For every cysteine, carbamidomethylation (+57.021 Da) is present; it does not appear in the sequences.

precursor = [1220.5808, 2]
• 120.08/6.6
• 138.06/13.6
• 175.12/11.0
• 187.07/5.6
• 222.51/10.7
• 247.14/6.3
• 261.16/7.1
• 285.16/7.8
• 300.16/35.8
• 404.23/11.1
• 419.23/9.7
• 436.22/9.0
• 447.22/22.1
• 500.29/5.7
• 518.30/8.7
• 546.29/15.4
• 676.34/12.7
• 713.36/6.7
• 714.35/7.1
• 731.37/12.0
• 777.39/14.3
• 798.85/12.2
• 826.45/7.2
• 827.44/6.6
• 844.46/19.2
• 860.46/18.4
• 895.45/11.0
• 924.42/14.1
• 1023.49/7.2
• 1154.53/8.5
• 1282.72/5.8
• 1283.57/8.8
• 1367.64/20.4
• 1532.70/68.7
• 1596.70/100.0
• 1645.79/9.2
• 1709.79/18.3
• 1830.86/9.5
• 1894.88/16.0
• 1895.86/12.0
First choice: GELFVGQLPSEEMVM[+15.9949]TGSQGATR [99%]
Calculated mass: 2439.1410 Da; Cleavages seen: 14 of 22; Source protein: Nucleolar complex protein 4 homolog (NOC4L, Q9BVI4); Residues the ladder does not order: G1-E2, G6-Q7, P9-E11, G17-Q19, G20-T22
Matched peaks:
• 120.08/6.6 F immonium
• 138.06/13.6 n/a
• 175.12/11.0 y1
• 187.07/5.6 b2
• 222.51/10.7 n/a
• 247.14/6.3 FV internal
• 261.16/7.1 LF internal
• 285.16/7.8 VGQ internal
• 300.16/35.8 b3
• 404.23/11.1 y4
• 419.23/9.7 a4
• 436.22/9.0 n/a
• 447.22/22.1 b4
• 500.29/5.7 n/a
• 518.30/8.7 a5
• 546.29/15.4 b5
• 676.34/12.7 y7
• 713.36/6.7 b7-18
• 714.35/7.1 b7-17
• 731.37/12.0 b7
• 777.39/14.3 y8
• 798.85/12.2 y15^2+
• 826.45/7.2 b8-18
• 827.44/6.6 b8-17
• 844.46/19.2 b8
• 860.46/18.4 n/a
• 895.45/11.0 n/a
• 924.42/14.1 y9
• 1023.49/7.2 y10
• 1154.53/8.5 y11
• 1282.72/5.8 n/a
• 1283.57/8.8 y12
• 1367.64/20.4 n/a
• 1532.70/68.7 y15-64
• 1596.70/100.0 y15
• 1645.79/9.2 y16-64
• 1709.79/18.3 y16
• 1830.86/9.5 y18-64
• 1894.88/16.0 y18
• 1895.86/12.0 n/a

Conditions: The sample material stems from Homo sapiens. Sample details: material: bladder tissue; method: LC-MS/MS, Q Exactive HF. Protein digestion was performed with trypsin. Note that fragmentation was by HCD.